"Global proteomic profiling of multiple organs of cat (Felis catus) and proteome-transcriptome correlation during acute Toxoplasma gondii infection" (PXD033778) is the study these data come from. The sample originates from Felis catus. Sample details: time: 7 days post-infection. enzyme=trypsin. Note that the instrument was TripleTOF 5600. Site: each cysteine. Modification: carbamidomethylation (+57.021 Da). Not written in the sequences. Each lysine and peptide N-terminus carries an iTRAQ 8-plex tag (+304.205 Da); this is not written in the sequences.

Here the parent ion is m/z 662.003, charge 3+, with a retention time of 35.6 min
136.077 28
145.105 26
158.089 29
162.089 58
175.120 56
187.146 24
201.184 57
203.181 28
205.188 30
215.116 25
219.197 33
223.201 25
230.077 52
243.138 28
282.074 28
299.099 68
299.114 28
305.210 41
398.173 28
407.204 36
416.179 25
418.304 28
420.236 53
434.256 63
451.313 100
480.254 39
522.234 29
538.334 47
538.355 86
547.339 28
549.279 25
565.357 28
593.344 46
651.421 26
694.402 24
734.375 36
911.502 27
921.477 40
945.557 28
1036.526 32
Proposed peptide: DENATLDGGDVLFTGR
Probability correct: 0.99
Mods: only the fixed ones | Share of listed intensity explained: 31% | Bonds covered: 8 of 15 | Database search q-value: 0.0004 | Source protein: Dimethylargininase (DDAH1, A0ABI7YPM5) | Residues: 121-136 | Organism: Felis catus | Precursor neutral mass: 1982.987 Da | Residues the ladder does not order: N3-A4, T5-L6, G8-V11, F13-G15
Assignments:
mz,ion
175.120,y1
480.254,y4
593.344,y5
921.477,y9
1036.526,y10
420.236,b1
549.279,b2
734.375,b4
215.116,y2-NH3
230.077,int. DGG
416.179,int. ENAT
305.210,whole tag